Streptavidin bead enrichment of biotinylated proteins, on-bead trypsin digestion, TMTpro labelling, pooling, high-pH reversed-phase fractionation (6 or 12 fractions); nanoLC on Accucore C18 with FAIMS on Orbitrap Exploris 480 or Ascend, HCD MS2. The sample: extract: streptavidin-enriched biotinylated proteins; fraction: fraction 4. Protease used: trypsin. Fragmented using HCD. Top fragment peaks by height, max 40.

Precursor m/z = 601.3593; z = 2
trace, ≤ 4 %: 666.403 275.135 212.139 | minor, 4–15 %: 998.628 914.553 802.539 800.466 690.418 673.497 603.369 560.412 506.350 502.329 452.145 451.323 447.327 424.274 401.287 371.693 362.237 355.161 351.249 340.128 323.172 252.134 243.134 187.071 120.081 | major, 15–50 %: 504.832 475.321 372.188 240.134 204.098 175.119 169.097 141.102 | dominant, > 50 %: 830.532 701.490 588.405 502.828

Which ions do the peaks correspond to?
141.102  PA-CO internal
169.097  PA internal
187.071  y(2)-NH3
204.098  y(2)
240.134  PAA internal
243.134  IE internal
275.135  y(3)
355.161  y(4)-NH3
362.237  b(1)
372.188  y(4)
447.327  a(2)
475.321  b(2)
560.412  a(3)
588.405  b(3)
673.497  a(4)
701.490  b(4)
802.539  a(5)
830.532  b(5)
998.628  b(7)

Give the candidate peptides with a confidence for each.
(tmtpro)-GLLIEPAAN
Match probability: 99%

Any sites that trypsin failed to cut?
Missed sites: 0.

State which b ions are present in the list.
b1, b2, b3, b4, b5 and b7.

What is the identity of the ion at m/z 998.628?
That's b(7) at m/z 998.628, in other words the first 7 residues (GLLIEPA), charge 1+.

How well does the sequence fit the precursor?
That is an error of +0.1 ppm, since the calculated m/z is 601.3592.